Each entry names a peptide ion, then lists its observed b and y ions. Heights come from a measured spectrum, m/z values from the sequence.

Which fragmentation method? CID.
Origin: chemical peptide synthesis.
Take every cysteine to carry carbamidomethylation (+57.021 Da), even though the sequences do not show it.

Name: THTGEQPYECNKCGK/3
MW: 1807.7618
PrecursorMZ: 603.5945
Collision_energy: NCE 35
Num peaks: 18
239.11 20 b2
340.16 3 b3
364.16 3 y3
383.67 3 y6^2
492.26 1 y4
526.23 2 b5
578.25 11 y9^2
642.28 6 y10^2
654.28 5 b6
706.80 3 y11^2
735.31 51 y12^2
766.33 6 y6
785.83 100 y13^2
803.32 1 b13^2
831.84 4 b14^2
895.38 6 y7
1058.44 1 y8
1155.49 4 y9

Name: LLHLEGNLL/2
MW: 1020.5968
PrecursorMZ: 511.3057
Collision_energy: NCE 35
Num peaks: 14
245.19 11 y2
364.23 4 b3
389.22 9 b7^2
398.22 4 y7^2
416.25 3 y4
445.76 100 b8^2
477.32 7 b4
545.29 3 y5
606.36 13 b5
658.38 3 y6
663.38 1 b6
777.43 36 b7
795.44 3 y7
890.51 69 b8

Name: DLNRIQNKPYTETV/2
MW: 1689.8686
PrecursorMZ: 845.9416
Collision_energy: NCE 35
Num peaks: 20
449.22 2 y4
491.78 2 b8^2
499.26 12 b4
540.30 1 b9^2
612.35 16 b5
621.83 4 b10^2
672.36 2 b11^2
709.34 43 y6
731.89 5 y12^2
736.88 15 b12^2
740.40 24 b6
787.40 12 b13^2
788.43 30 y13^2
837.44 31 y7
854.45 19 b7
951.48 5 y8
982.54 100 b8
1079.60 4 b9
1192.62 2 y10
1242.66 8 b10

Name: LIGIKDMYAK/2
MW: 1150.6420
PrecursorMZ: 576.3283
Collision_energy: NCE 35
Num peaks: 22
218.15 5 y2
227.18 11 b2
284.20 12 b3
378.19 3 y6^2
381.21 3 y3
397.28 4 b4
434.73 2 y7^2
463.24 100 y8^2
467.76 1 b8^2
503.28 2 b9^2
512.25 32 y4
519.79 41 y9^2
525.38 3 b5
627.28 20 y5
640.40 21 b6
755.38 43 y6
771.44 3 b7
868.46 6 y7
925.48 95 y8
934.51 9 b8
1005.54 18 b9
1038.57 1 y9

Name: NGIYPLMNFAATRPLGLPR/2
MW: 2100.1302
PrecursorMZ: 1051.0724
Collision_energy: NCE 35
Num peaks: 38
385.26 2 y3
442.28 10 y4
448.22 10 b4
545.27 3 b5
555.36 3 y5
599.86 5 y11^2
652.41 100 y6
656.88 7 y12^2
658.36 5 b6
722.40 8 y13^2
773.90 10 b14^2
789.40 7 b7
808.52 3 y7
827.47 89 y15^2
830.44 6 b15^2
858.95 6 b16^2
903.44 6 b8
909.56 89 y8
915.49 11 b17^2
964.02 48 b18^2
965.54 24 y17^2
980.60 17 y9
994.05 39 y18^2
1121.54 6 b10
1192.58 3 b11
1198.71 15 y11
1312.75 11 y12
1443.79 10 y13
1449.73 49 b13
1546.78 2 b14
1556.87 7 y14
1653.93 22 y15
1659.87 10 b15
1716.89 8 b16
1816.99 2 y16
1829.97 22 b17
1927.03 8 b18
1930.07 1 y17

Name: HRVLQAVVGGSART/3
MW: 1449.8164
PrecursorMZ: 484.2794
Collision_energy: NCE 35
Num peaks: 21
317.69 6 b5^2
324.18 10 y7^2
347.20 3 y3
353.21 30 b6^2
373.71 2 y8^2
402.75 82 b7^2
434.24 4 y4
452.28 100 b8^2
473.26 4 y10^2
491.26 17 y5
509.30 7 b10^2
529.80 2 y11^2
548.28 75 y6
552.82 3 b11^2
634.38 2 b5
647.35 43 y7
666.39 3 b13^2
705.42 8 b6
746.42 2 y8
804.48 15 b7
817.45 1 y9

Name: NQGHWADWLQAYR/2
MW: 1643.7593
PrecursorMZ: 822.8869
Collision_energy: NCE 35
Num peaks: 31
300.13 8 b3
338.18 8 y2
405.17 3 b7^2
409.22 36 y3
418.72 3 y6^2
437.19 28 b4
476.24 3 y7^2
498.21 3 b8^2
511.76 6 y8^2
537.28 31 y4
554.75 6 b9^2
604.80 6 y9^2
623.27 36 b5
650.36 25 y5
673.33 31 y10^2
694.31 31 b6
701.84 36 y11^2
735.83 6 b12^2
765.87 8 y12^2
809.33 53 b7
836.44 94 y6
951.47 50 y7
995.41 14 b8
1022.51 100 y8
1108.50 17 b9
1208.58 97 y9
1236.55 19 b10
1307.59 8 b11
1345.64 8 y10
1402.67 19 y11
1470.65 14 b12

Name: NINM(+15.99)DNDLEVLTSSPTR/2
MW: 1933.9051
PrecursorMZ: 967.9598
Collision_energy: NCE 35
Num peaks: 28
373.22 18 y3
460.25 32 y4
489.21 5 b4
547.28 37 y5
604.24 6 b5
648.33 100 y6
718.28 3 b6
723.86 4 y13^2
761.42 83 y7
833.31 10 b7
854.40 76 y15^2
860.48 44 y8
910.94 10 y16^2
946.39 18 b8
989.53 31 y9
1075.44 13 b9
1102.61 13 y10
1174.50 22 b10
1217.64 9 y11
1287.59 24 b11
1331.68 9 y12
1388.64 10 b12
1446.71 10 y13
1475.67 6 b13
1562.70 6 b14
1593.74 7 y14
1707.79 5 y15
1760.80 2 b16

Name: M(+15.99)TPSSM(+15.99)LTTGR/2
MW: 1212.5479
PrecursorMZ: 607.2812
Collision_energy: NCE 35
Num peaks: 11
232.14 2 y2
249.09 25 b2
333.19 8 y3
434.24 8 y4
483.24 88 y9^2
547.32 5 y5
694.36 2 y6
781.39 5 y7
868.42 5 y8
881.37 2 b8
965.47 100 y9

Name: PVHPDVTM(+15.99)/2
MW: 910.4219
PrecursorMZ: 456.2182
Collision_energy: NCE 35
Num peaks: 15
166.05 58 y1
197.13 2 b2
267.10 70 y2
323.17 1 b6^2
334.19 41 b3
366.17 7 y3
373.70 8 b7^2
431.24 33 b4
481.20 2 y4
546.27 12 b5
578.25 54 y5
645.34 92 b6
715.31 7 y6
746.38 100 b7
814.38 3 y7

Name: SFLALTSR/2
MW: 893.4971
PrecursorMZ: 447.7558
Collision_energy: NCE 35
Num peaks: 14
175.12 2 y1
235.11 55 b2
262.15 15 y2
330.71 13 y6^2
348.19 42 b3
363.20 40 y3
404.24 2 y7^2
419.23 43 b4
476.28 53 y4
532.31 26 b5
547.32 72 y5
633.36 12 b6
660.40 100 y6
720.39 2 b7

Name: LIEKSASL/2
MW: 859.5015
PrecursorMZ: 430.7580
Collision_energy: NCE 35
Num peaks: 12
132.10 3 y1
219.13 3 y2
227.18 30 b2
317.67 1 y6^2
356.22 6 b3
365.21 6 b7^2
374.22 6 y7^2
505.30 6 y5
634.34 100 y6
642.38 4 b6
729.41 8 b7
747.42 5 y7

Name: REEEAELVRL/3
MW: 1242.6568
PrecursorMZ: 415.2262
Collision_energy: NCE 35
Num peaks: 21
132.10 7 y1
250.68 27 y4^2
272.62 3 b4^2
286.15 15 b2
288.20 16 y2
308.14 21 b5^2
315.20 15 y5^2
350.72 9 y6^2
372.66 40 b6^2
387.27 100 y3
429.20 56 b7^2
478.74 18 b8^2
479.76 3 y8^2
500.36 59 y4
544.24 25 b4
556.79 26 b9^2
615.27 26 b5
629.40 18 y5
700.44 2 y6
744.32 35 b6
857.40 2 b7

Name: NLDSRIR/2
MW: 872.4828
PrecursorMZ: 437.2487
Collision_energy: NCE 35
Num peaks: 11
175.12 11 y1
228.13 6 b2
266.17 100 y4^2
288.20 7 y2
323.69 13 y5^2
343.16 2 b3
380.23 5 y6^2
531.34 6 y4
586.29 8 b5
646.36 9 y5
699.38 9 b6